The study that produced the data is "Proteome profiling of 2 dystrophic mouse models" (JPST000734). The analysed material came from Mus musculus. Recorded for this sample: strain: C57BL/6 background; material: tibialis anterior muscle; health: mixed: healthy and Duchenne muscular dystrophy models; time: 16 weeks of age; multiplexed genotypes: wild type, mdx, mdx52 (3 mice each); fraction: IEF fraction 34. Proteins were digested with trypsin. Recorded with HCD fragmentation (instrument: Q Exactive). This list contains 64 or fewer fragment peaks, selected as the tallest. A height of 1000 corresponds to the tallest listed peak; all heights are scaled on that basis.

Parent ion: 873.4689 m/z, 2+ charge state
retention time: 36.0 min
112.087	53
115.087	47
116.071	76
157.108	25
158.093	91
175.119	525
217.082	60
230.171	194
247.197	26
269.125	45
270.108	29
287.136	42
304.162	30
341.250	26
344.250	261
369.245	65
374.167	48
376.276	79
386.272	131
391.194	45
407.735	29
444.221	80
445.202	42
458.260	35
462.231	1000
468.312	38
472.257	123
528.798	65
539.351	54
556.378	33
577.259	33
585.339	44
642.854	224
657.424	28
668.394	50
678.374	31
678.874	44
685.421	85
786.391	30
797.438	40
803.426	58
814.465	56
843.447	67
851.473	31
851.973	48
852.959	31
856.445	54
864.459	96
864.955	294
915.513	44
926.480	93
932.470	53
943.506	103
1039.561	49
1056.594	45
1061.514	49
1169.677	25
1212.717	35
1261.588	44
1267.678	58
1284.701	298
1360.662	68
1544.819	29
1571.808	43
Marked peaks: 175.119 y1 +R | 304.162 y2 +E | 391.194 y3 +S | 462.231 y4 +A | 577.259 y5 +D | 803.426 y7 +LL | 932.470 y8 +E | 1061.514 y9 +Q[Deamidated] | 1261.588 y11 +AE | 1360.662 y12 +V | 386.272 b1 +[TMT6plex]-R | 556.378 b3 +VA | 685.421 b4 +E | 814.465 b5 +Q[Deamidated] | 943.506 b6 +E | 472.257 b6^2 | 1056.594 b7 +L | 528.798 b7^2 | 1169.677 b8 +L | 585.339 b8^2 | 1284.701 b9 +D | 642.854 b9^2 | 678.374 b10^2 +A | 1571.808 b12 +SE | 157.108 y1-H2O | 158.093 y1-NH3 | 287.136 y2-NH3 | 374.167 y3-NH3 | 444.221 y4-H2O | 445.202 y4-NH3 | 468.312 b2-NH3 | 539.351 b3-NH3 | 668.394 b4-NH3 | 797.438 b5-NH3 | 926.480 b6-NH3 | 1039.561 b7-NH3 | 1267.678 b9-NH3 | 657.424 a4 | 915.513 a6 | 864.459 precursor-H2O^2 | 864.955 precursor-NH3^2 | 217.082 int. SE | 112.087 imm. R-NH3 | 230.171 cleaved tag | 678.874 b10^2+i
Rank 1: [TMT6plex]-RVAEQ[Deamidated]ELLDASER
Assignment confidence: 99%
Lower-ranked matches: none
PTMs: a TMT 6/10/11-plex tag on the N-terminus and deamidation on Q5
Mass error: +4.2 ppm
Bond coverage: 12 of 12
Protein: Myosin-4 (Myh4, Q5SX39)
Protein positions: 1704-1716
Taxon: Mus musculus
Precursor neutral mass: 1744.923 Da